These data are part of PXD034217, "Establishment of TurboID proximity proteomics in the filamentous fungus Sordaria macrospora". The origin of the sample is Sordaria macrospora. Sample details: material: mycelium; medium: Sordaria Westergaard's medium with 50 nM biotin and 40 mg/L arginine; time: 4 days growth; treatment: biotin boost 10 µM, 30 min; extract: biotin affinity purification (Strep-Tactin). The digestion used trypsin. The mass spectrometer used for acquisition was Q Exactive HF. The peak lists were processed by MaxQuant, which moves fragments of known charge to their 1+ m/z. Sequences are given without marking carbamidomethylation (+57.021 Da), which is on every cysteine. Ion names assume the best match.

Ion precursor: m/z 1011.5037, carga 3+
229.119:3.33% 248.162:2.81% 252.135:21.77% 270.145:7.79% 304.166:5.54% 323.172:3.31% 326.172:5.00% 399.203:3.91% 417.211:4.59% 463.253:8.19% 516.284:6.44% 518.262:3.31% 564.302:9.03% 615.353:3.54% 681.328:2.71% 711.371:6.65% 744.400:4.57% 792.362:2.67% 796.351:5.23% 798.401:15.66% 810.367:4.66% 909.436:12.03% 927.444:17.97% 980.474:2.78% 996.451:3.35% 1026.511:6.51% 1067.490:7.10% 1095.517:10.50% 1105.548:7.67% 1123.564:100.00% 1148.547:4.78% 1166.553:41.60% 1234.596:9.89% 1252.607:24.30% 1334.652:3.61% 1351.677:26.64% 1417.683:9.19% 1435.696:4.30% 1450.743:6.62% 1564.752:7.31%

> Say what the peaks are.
[(248.162, "y2 +TK"), (463.253, "y4 +SQ"), (564.302, "y5 +T"), (711.371, "y6 +F"), (798.401, "y7 +S"), (927.444, "y8 +E"), (1026.511, "y9 +V"), (1123.564, "y10 +P"), (1252.607, "y11 +E"), (1351.677, "y12 +V"), (1450.743, "y13 +V"), (304.166, "b3 +VGF"), (518.262, "b5 +VD"), (681.328, "b6 +Y"), (796.351, "b7 +D"), (909.436, "b8 +I"), (1095.517, "b9 +W"), (1166.553, "b10 +A"), (1334.652, "b12 +PA"), (1435.696, "b13 +T"), (1105.548, "y10-H2O"), (1234.596, "y11-H2O"), (1148.547, "b10-H2O"), (1417.683, "b13-H2O"), (1564.752, "b14-H2O"), (229.119, "internal DI"), (252.135, "internal PAT-H2O"), (270.145, "internal PAT"), (326.172, "internal VEP"), (417.211, "internal PATF"), (516.284, "internal PATFV"), (615.353, "internal PATFVV")]

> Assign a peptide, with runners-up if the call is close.
VGFVDYDIWAPATFVVEPVESFTSQTK
Conf.: 0.99

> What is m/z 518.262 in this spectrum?
That's b5 at m/z 518.262, in other words the first 5 residues (VGFVD), charge 1+.

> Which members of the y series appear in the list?
y2, y4, y5, y6, y7, y8, y9, y10, y11, y12 and y13.

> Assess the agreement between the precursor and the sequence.
Calculation gives m/z 1011.5024, hence an error of +1.2 ppm.

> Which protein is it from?
Amidase domain-containing protein (SMACR_07005, A0A8S8ZT19), residues 352 to 378.